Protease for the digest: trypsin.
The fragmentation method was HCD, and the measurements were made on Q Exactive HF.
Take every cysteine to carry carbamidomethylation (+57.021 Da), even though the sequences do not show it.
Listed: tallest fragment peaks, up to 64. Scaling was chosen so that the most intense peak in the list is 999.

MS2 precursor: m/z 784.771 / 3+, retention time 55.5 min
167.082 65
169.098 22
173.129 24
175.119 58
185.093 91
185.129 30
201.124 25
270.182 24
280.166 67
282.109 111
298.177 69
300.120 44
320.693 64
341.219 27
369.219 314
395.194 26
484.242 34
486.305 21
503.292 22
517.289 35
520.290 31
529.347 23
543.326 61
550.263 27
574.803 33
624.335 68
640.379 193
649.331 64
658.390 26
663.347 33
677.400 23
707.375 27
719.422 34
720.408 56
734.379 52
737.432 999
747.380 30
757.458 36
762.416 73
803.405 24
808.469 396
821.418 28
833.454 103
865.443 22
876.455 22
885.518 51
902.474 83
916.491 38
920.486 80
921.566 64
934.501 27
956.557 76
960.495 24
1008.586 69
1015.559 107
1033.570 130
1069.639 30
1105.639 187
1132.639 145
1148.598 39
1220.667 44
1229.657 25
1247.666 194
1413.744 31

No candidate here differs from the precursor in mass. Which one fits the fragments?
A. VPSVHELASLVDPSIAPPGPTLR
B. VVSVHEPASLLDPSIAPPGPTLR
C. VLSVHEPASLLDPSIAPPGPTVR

Option A.

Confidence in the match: 99%
Explained peaks:
- 737.432: y7
- 808.469: y8
- 369.219: y7++
- 1247.666: b12
- 640.379: y6
- 1105.639: y11
- 1132.639: b11
- 1033.570: b10
- 282.109: internal DPS-H2O
- 1015.559: b10-H2O
- 833.454: b8
- 185.093: internal PS
- 902.474: b9-H2O
- 920.486: b9
- 762.416: b7
- 298.177: internal PSI
- 1008.586: y10
- 624.335: b12++
- 280.166: internal PSI-H2O
- 167.082: internal PS-H2O
- 320.693: y6++
- 649.331: b6
- 543.326: y5
- 175.119: y1
- 720.408: y7-NH3
- 300.120: internal DPS
- 1220.667: y12
- 517.289: b10++
- 719.422: y7-H2O
- 663.347: internal PSVHEL
- 520.290: b5
- 1413.744: b14-H2O
- 185.129: internal LA
- 550.263: internal PSVHE
- 707.375: b14-H2O++
- 201.124: internal SL
- 1229.657: b12-H2O
- 173.129: internal SL-CO
- 169.098: internal AP
- 486.305: y4